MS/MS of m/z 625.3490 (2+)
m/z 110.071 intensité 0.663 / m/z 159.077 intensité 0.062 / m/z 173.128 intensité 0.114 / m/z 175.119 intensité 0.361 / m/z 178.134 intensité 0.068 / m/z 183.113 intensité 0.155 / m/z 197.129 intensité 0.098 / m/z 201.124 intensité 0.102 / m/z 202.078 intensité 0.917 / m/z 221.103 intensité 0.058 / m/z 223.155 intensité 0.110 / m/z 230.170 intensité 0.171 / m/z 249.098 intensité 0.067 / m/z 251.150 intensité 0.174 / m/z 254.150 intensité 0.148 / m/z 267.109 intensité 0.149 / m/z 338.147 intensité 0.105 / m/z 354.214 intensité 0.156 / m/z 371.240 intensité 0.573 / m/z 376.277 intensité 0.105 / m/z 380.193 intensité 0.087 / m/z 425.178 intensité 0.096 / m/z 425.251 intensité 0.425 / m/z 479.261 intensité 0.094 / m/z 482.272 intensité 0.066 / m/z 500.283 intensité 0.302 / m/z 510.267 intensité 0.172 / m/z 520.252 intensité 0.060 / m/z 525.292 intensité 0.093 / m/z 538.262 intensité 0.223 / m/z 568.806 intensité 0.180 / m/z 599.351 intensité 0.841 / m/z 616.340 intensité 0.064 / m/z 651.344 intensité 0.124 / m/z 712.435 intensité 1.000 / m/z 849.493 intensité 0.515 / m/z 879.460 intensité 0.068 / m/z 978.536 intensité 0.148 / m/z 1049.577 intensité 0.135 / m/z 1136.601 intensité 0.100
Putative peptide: LSAEHLVEPVR, 0.99
Modified residues: none | Chemical formula: C55H92N16O17 | Precursor mass error: +0.6 ppm | Share of listed intensity explained: 86% | Bond coverage: 9 of 10 | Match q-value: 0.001 | Neutral mass: 1248.683 Da
Peak assignments: Imm-H 110.071, SA internal 159.077, a(2)+ 173.128, y(1)+ 175.119, b(2)-H2O+ 183.113, PV internal 197.129, b(2)+ 201.124, HL-CO internal 223.155, EH-H2O internal 249.098, HL internal 251.150, b(3)-H2O+ 254.150, EH internal 267.109, AEH internal 338.147, y(3)-NH3+ 354.214, y(3)+ 371.240, EHL internal 380.193, SAEH internal 425.178, y(7)++ 425.251, EHLV internal 479.261, y(4)-H2O+ 482.272, y(4)+ 500.283, a(5)+ 510.267, b(5)-H2O+ 520.252, y(9)++ 525.292, b(5)+ 538.262, y(10)++ 568.806, y(5)+ 599.351, precursor-H2O++ 616.340, b(6)+ 651.344, y(6)+ 712.435, y(7)+ 849.493, b(8)+ 879.460, y(8)+ 978.536, y(9)+ 1049.577, y(10)+ 1136.601

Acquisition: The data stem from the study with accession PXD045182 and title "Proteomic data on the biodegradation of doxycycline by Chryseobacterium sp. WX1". The specimen is from Chryseobacterium sp. P567. Experimental condition: strain: WX1; material: cells; time: 24 h; medium: doxycycline degradation medium. Protease for the digest: trypsin. Fragmentation was carried out by HCD, with Orbitrap Exploris 480 as the instrument.